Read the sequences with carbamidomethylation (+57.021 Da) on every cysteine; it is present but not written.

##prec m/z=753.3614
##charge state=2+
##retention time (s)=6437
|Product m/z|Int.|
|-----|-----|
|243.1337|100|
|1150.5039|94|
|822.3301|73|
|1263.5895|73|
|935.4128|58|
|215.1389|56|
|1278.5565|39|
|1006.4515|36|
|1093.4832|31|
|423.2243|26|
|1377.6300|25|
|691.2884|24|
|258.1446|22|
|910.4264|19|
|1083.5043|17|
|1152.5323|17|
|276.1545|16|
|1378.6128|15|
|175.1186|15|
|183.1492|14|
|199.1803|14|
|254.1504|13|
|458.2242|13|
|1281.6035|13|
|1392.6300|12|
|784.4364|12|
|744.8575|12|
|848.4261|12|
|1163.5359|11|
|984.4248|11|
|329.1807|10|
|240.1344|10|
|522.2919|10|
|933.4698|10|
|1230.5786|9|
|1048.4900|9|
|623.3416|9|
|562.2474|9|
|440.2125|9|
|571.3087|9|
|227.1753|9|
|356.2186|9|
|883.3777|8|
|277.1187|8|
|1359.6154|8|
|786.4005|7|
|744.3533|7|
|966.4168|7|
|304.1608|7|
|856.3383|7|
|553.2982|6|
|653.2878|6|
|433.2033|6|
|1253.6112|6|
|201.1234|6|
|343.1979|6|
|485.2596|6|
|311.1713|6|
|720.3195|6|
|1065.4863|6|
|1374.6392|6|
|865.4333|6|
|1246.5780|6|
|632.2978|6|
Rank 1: KVDDDFYTVFEK
Certainty: confident
Formula: C70H100N14O23
Bond coverage: 11 of 11
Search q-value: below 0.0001
Stretches of unproven order: none
Labelled peaks:
  258.1446 y2-18
  276.1545 y2
  343.1979 b3
  423.2243 y3
  440.2125 b4-18
  458.2242 b4
  522.2919 y4
  623.3416 y5
  720.3195 b6
  744.3533 precursor-18^2
  744.8575 precursor-17^2
  786.4005 y6
  883.3777 b7
  933.4698 y7
  966.4168 b8-18
  984.4248 b8
  1048.4900 y8
  1065.4863 b9-18
  1083.5043 b9
  1163.5359 y9
  1230.5786 b10
  1278.5565 y10
  1359.6154 b11
  1377.6300 y11
Further peaks fit a co-eluting peptide: IELGSAIMEEEER (2+), giving y1 175.1186, b2 243.1337, y2 304.1608, b3 356.2186, y3 433.2033, y4 562.2474, b6 571.3087, y5 691.2884, y6 822.3301, y7 935.4128, y8 1006.4515, y9 1093.4832, y10 1150.5039, y11 1263.5895, y12 1392.6300

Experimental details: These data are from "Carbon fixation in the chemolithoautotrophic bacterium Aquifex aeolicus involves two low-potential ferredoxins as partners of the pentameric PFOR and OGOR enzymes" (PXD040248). Species sampled: Aquifex aeolicus. Conditions of this sample: strain: VF5; material: cells; medium: SME mineral medium with thiosulfate under H2/CO2; time: late exponential phase; extract: total protein extract (5% SDS), S-Trap digestion. Enzymatic digestion was performed using trypsin. Instrument: Q Exactive (fragmentation by HCD).